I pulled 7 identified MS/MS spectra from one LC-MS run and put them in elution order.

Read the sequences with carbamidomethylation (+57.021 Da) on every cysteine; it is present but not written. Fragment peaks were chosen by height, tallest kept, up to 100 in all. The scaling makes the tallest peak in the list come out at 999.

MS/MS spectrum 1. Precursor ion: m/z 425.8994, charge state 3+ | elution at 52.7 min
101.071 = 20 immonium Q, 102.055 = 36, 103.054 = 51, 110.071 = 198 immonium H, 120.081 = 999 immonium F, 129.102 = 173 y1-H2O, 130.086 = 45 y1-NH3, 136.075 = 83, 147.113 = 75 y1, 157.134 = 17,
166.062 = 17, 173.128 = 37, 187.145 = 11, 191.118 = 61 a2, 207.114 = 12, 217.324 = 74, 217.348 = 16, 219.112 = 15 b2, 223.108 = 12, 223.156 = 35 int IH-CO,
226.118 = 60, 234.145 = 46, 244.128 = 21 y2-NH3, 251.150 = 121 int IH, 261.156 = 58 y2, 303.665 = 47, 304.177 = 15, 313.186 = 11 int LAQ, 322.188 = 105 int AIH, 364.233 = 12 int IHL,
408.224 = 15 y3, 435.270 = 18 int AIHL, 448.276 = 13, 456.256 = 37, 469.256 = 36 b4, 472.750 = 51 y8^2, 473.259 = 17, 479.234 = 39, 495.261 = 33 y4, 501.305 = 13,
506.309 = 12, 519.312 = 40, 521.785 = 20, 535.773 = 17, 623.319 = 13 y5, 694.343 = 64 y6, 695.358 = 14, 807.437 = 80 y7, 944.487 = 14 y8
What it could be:
  FAIHLAQSFNK	99%
Molecular formula: C60H90N16O15
Protein match: Arginine--tRNA ligase (argS, Q8DRW2)
Residues: 510-520
Order not fixed by the main ion series: F1-A2

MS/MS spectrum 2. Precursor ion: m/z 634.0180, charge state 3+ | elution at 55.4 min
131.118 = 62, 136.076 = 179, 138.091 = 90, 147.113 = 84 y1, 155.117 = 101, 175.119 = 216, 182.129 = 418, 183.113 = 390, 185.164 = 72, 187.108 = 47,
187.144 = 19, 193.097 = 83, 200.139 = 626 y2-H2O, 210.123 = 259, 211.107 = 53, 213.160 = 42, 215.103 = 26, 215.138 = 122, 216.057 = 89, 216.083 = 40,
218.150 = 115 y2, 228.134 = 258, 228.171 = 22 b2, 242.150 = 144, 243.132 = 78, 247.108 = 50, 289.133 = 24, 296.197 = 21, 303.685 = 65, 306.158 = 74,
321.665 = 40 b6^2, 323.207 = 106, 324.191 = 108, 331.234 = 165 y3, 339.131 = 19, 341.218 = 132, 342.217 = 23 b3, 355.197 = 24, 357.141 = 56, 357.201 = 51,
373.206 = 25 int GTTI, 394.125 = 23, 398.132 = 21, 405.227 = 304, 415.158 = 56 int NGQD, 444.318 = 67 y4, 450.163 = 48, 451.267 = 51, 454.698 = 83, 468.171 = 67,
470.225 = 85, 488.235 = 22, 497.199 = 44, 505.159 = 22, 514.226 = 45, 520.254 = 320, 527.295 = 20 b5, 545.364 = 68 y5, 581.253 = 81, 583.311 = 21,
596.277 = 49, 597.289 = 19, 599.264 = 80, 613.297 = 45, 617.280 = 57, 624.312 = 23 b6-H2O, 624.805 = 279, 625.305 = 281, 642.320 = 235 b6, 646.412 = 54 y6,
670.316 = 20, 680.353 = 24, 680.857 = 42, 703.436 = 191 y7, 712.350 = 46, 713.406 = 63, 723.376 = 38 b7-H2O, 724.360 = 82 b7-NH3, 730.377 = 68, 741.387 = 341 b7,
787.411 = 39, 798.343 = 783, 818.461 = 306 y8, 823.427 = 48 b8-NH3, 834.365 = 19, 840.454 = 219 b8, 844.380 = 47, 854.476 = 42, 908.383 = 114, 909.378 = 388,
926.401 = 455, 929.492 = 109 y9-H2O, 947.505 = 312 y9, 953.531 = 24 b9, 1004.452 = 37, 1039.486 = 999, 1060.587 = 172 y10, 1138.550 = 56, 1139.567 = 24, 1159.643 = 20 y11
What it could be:
  VKNGQDVVLEDGTTIIAK	99%
Molecular formula: C82H142N22O29
Protein match: Ribonuclease Z (rnz, Q8DT90)
Residues: 182-199
Order not fixed by the main ion series: V1-K2, G4-Q5
Looks chimeric with: QVLQYDDVMR, 2+, precursor 633.81. Ions: y1 175.119, b2 228.134, y2 306.158, b3 341.218, y3 405.227, y4 520.254, y6 798.343, y7 926.401, y8 1039.486, y9 1138.550

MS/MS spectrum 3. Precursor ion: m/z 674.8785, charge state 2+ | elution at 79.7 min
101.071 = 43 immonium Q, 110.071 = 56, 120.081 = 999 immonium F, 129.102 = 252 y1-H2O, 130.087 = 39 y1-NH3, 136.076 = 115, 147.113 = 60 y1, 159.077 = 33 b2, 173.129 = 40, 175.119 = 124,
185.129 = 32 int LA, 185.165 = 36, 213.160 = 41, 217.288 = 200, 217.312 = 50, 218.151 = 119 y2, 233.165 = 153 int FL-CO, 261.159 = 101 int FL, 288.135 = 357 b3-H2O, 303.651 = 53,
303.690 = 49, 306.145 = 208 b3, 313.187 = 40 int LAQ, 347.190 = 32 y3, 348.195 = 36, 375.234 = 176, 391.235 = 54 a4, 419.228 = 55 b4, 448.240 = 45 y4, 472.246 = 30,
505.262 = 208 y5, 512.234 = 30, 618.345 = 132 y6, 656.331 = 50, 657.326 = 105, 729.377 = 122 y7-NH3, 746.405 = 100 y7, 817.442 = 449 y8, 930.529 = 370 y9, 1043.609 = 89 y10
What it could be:
  ASFLLAQLGTEAK	99%
Molecular formula: C61H101N15O19
Protein match: Gamma-glutamyl phosphate reductase (proA, Q8DVM9)
Residues: 14-26
Order not fixed by the main ion series: A1-S2

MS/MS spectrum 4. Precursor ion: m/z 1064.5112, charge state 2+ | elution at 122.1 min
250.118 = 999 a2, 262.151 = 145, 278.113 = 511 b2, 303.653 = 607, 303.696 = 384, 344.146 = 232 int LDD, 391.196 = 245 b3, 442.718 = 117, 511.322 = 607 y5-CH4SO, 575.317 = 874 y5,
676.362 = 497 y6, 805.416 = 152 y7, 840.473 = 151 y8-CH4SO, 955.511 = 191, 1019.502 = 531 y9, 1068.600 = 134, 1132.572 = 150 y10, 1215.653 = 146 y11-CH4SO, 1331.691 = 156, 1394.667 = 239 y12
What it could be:
  NYLDDLDFIDVETPM[Oxidation]LAK	90%
Molecular formula: C95H146N20O33S
Protein match: Aspartate--tRNA ligase 2 (aspS2, Q8DRV9)
Residues: 153-170
Order not fixed by the main ion series: N1-Y2, D4-L6, D7-F8, D10-V11, P14-K18

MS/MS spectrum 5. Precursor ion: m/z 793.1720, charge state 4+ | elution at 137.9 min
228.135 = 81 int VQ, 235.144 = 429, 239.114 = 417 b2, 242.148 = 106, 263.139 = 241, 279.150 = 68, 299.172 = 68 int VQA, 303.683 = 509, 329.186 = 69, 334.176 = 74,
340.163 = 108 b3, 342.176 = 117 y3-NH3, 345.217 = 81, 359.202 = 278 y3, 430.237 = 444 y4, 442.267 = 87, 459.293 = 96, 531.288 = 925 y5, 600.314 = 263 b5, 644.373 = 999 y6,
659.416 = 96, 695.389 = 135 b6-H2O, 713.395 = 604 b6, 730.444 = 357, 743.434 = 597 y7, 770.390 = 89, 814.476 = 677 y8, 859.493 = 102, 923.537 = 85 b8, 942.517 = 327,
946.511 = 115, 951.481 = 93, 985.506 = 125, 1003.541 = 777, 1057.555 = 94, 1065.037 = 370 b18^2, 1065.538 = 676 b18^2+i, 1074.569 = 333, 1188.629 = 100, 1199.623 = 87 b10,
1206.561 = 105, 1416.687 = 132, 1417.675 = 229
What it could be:
  THTFLLPIFEKLEEDSLDVQAVITAPSR	90%
Molecular formula: C144H229N35O45
Protein match: DEAD-box ATP-dependent RNA helicase CshB (cshB, A0AAX1JZX5)
Residues: 52-79
Order not fixed by the main ion series: T1-H2, F4-L5, P7-I8, F9-E10, K11-D18, V19-Q20, P26-R28
Looks chimeric with: VYATYTQEQVDKIVAAMALAGSEASLQLAK, 4+, precursor 793.17. Ions: b2 263.139, b3 334.176, y4 459.293, y7 730.444, y10 1003.541

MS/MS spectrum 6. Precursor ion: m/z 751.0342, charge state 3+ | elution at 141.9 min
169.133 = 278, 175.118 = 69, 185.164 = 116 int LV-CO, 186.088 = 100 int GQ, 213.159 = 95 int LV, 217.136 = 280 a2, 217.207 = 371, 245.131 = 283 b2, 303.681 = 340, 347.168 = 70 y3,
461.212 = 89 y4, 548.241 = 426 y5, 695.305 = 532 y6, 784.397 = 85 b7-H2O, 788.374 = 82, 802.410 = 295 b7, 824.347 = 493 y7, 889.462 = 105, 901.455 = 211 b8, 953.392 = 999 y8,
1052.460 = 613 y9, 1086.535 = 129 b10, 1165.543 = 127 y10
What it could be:
  IMLETDVVGQLVEEFSNRGD	99%
Molecular formula: C96H155N25O35S
Protein match: Phosphate acyltransferase (plsX, Q8DWL9)
Residues: 313-332
Order not fixed by the main ion series: I1-M2, L3-V7, G9-Q10, R18-D20

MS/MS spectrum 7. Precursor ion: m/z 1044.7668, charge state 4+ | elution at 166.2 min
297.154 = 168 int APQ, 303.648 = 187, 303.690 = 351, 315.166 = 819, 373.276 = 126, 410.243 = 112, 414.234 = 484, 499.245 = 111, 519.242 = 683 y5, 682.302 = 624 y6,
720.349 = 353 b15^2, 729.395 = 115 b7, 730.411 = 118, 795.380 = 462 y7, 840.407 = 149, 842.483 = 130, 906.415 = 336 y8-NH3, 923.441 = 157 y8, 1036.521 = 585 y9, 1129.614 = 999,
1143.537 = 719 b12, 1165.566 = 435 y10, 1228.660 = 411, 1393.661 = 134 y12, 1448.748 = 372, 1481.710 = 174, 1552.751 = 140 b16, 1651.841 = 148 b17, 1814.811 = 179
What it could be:
  KIAVDAMGGDNAPQAIVEGVNQALADFSDIEIQLYGDEAK	90%
Molecular formula: C181H287N47O64S
Protein match: Phosphate acyltransferase (plsX, Q8DWL9)
Residues: 3-42
Order not fixed by the main ion series: K1-M7, G8-A12, P13-A15, E18-S28, D29-I30, G36-K40

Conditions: Sampled organism(s): Streptococcus mutans serotype C. Bligh and Dyer protein extraction, trypsin/Lys-C digestion, nanoLC on C18 with a 260 min gradient, Q Exactive HF Orbitrap, label-free, data-dependent acquisition. Sample conditions: material: cytoplasmic membrane; medium: Terleckyj defined medium; genotype: wild type. The proteins underwent trypsin digestion. Instrument | Q Exactive HF.